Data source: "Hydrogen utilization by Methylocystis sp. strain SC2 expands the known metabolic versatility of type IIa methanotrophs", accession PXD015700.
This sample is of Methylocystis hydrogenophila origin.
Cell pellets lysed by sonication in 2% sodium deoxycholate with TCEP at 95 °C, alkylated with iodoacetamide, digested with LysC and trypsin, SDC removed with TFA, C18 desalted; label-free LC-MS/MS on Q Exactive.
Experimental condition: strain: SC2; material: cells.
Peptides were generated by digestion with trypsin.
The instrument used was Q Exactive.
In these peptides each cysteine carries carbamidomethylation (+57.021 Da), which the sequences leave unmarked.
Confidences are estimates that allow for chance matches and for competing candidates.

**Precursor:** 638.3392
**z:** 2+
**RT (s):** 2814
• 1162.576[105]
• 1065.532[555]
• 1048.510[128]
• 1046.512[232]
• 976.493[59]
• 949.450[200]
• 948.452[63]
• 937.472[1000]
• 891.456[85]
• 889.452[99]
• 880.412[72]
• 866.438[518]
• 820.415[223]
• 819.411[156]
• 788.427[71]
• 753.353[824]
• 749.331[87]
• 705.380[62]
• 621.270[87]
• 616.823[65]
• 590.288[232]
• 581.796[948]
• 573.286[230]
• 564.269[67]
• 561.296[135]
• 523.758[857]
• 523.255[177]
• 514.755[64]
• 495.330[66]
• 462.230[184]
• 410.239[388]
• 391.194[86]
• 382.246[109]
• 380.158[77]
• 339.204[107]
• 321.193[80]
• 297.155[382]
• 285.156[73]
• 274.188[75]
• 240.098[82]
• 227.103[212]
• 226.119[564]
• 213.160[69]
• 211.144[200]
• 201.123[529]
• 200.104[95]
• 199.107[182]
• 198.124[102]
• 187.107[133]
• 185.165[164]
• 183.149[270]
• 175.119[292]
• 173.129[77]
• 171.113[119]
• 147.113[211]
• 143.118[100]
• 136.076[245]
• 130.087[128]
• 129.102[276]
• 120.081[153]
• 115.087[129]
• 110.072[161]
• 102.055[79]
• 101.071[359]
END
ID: LPQAIYQASER (prob. 0.99)
Modifications: none
Elemental formula: C56H90N16O18
Calculated mass: 1274.6619 Da
Error: +1.5 ppm
Bond coverage: 9 of 10
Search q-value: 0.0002
Precursor neutral mass: 1274.664 Da
Order not fixed by the main ion series: S9-E10
Peak labels: {"immonium Q": 101.071, "immonium E": 102.055, "immonium Y": 136.076, "y(1)": 175.119, "a(2)": 183.149, "int. PQ-CO": 198.124, "int. QA": 200.104, "b(2)": 211.144, "int. PQ": 226.119, "int. PQA": 297.155, "b(3)-H2O": 321.193, "b(3)": 339.204, "a(4)": 382.246, "y(3)": 391.194, "b(4)": 410.239, "y(4)": 462.230, "y(10)-NH3^2+": 573.286, "y(10)^2+": 581.796, "y(5)": 590.288, "y(6)": 753.353, "y(7)": 866.438, "y(8)": 937.472, "y(9)-NH3": 1048.510, "y(9)": 1065.532, "y(10)": 1162.576}